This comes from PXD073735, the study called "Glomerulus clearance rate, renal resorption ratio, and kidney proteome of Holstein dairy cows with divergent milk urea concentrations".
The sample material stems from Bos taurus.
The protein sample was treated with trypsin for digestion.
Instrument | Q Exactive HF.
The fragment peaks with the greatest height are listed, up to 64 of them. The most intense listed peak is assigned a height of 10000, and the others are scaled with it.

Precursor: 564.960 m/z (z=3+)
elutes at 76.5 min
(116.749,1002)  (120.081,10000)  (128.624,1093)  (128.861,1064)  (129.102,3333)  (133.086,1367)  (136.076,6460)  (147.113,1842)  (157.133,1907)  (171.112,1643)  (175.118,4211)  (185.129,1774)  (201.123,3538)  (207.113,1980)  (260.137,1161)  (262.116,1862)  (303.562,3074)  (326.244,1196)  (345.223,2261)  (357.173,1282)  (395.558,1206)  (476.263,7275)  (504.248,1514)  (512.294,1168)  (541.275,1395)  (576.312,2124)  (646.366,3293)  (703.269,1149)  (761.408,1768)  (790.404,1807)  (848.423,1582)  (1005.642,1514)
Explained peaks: 120.081 [imm. F] | 476.263 [y(4)] | 175.118 [y(1)] | 646.366 [y(6)] | 345.223 [y(3)] | 262.116 [b(2)] | 761.408 [y(7)] | 171.112 [GI internal] | 848.423 [y(8)] | 504.248 [b(4)] | 357.173 [NEI internal]
Top hit: FNEILEVSDGIMVAR
How sure: firm
Alternative assignments: none in contention
Mods: none
Monoisotopic mass: 1691.8553 Da
Matched intensity: 47%
Bonds covered: 8 of 14
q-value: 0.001
Protein match: Pyruvate kinase (PKLR, A0AAA9SCU3)
Measured neutral mass: 1691.858 Da
Order taken from the database: F1-N2, E3-I4, L5-V7, G10-I11, V13-A14